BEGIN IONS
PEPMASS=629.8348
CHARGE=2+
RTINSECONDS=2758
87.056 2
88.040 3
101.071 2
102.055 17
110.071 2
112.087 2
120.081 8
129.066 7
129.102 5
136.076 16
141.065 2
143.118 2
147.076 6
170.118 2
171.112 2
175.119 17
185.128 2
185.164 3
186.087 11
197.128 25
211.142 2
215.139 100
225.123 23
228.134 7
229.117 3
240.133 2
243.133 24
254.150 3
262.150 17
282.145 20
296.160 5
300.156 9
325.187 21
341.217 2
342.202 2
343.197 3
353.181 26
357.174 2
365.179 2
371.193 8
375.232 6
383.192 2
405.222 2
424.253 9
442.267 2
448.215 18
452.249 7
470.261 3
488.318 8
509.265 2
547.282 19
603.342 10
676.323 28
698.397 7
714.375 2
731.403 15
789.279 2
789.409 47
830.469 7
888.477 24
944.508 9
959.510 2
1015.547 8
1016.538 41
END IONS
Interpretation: EIGAVLEVGESR (prob. 0.99)
Modifications: none
Precursor error: -1.1 ppm
Explained intensity: 69%
From protein: RNA polymerase sigma factor FliA (fliA, P0AEM8)
Matched peaks: int. GA-CO 101.071 | a1 102.055 | immonium R-NH3 112.087 | int. GA 129.066 | int. IG-CO 143.118 | int. IG 171.112 | y1 175.119 | a2 215.139 | b2-H2O 225.123 | int. GAV 228.134 | int. EV 229.117 | b2 243.133 | y2 262.150 | b3-H2O 282.145 | b3 300.156 | int. IGAV 341.217 | int. VLE 342.202 | a4 343.197 | b4-H2O 353.181 | b4 371.193 | a5 442.267 | y4 448.215 | b5-H2O 452.249 | b5 470.261 | y5 547.282 | y6 676.323 | y7 789.409 | y8 888.477 | y9 959.510 | y10 1016.538
Further peaks fit a co-eluting peptide: ELANVQDLTVR, charge 2, m/z 629.34; its peaks: y3 375.232 | y4 488.318 | y5 603.342 | y6 731.403 | y7 830.469 | y9 1015.547

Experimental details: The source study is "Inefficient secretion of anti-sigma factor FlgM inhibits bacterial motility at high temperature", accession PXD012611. Taxonomy: Escherichia coli. Sample conditions: run type: fraction series; material: cells; pool: peptides of all growth temperatures (37°C and 42°C); extract: high pH reversed-phase peptide fraction. Enzymatic digestion was performed using trypsin. Tandem mass spectra were obtained on Q Exactive.